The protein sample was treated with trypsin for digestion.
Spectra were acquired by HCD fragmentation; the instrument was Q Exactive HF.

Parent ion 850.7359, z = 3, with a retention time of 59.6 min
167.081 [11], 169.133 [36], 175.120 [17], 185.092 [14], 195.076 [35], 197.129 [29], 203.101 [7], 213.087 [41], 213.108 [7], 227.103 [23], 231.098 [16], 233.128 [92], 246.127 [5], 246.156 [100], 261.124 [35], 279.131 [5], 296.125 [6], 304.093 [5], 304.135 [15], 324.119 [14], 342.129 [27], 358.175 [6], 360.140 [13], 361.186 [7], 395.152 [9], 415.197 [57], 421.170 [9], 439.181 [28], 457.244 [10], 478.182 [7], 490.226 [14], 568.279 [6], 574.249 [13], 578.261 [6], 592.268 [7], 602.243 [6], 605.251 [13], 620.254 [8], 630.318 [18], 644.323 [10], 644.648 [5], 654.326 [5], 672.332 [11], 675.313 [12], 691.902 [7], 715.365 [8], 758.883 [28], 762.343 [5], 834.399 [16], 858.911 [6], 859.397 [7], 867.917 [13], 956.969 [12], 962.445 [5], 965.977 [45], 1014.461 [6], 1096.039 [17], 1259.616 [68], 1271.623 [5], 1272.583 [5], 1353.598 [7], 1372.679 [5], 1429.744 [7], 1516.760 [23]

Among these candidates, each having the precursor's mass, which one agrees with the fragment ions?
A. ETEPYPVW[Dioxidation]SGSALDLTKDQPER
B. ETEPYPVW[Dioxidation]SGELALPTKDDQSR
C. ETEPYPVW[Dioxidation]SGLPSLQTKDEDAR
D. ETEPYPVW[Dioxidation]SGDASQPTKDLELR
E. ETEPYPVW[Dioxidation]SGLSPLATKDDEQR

ETEPYPVW[Dioxidation]SGLPSLQTKDEDAR (C).

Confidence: probable
Fragment matches: 167.081 [int. PS-H2O] | 169.133 [int. PV-CO] | 175.120 [y1] | 185.092 [int. PS] | 197.129 [int. PV] | 203.101 [a2] | 213.087 [b2-H2O] | 227.103 [int. EP] | 231.098 [b2] | 233.128 [int. PY-CO] | 246.156 [y2] | 261.124 [int. PY] | 342.129 [b3-H2O] | 358.175 [y6-H2O++] | 360.140 [b3] | 361.186 [y3] | 415.197 [int. PVW[Dioxidation]] | 439.181 [b4-H2O] | 457.244 [int. PYPV] | 490.226 [y4] | 578.261 [int. YPVW[Dioxidation]] | 602.243 [b5-H2O] | 605.251 [y5] | 620.254 [b5] | 630.318 [y11++] | 672.332 [int. PVW[Dioxidation]SGL] | 675.313 [int. PYPVW[Dioxidation]] | 715.365 [y13++] | 758.883 [y14++] | 762.343 [int. PYPVW[Dioxidation]S] | 834.399 [y7] | 858.911 [y15-H2O++] | 859.397 [y15-NH3++] | 867.917 [y15++] | 956.969 [y17-H2O++] | 962.445 [y8] | 965.977 [y17++] | 1096.039 [y19++] | 1259.616 [y11] | 1429.744 [y13] | 1516.760 [y14]